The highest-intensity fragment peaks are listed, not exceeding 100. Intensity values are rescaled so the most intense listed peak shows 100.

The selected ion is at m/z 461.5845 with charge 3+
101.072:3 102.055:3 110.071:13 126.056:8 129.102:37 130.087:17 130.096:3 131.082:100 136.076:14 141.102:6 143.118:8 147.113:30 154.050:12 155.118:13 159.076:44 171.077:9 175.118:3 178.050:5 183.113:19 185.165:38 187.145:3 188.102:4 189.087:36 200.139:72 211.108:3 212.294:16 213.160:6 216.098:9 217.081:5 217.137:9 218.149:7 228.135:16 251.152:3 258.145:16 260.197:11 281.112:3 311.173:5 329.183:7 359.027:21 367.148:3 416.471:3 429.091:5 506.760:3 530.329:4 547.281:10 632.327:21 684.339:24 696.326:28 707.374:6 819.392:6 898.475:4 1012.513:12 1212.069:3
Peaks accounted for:
131.082: a2
159.076: b2
129.102: y1-H2O
147.113: y1
684.339: y6
130.087: y1-NH3
258.145: b3
110.071: imm. H
1012.513: y9
547.281: y5
329.183: int INT
311.173: int INT-H2O
898.475: y8
506.760: y9++
101.072: imm. Q
Ranking:
1. SAVINTLHNASQK, 99%
Modifications: none
Monoisotopic mass: 1381.7314 Da
Error: +0.2 ppm
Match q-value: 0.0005
Organism: Bacillus subtilis
Measured neutral mass: 1381.732 Da

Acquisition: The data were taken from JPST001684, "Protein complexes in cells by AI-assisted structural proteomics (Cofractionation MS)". Taxon: Bacillus subtilis subsp. subtilis str. 168. Sample details: strain: 168. Digestion protease: trypsin. Instrument of acquisition: Q Exactive.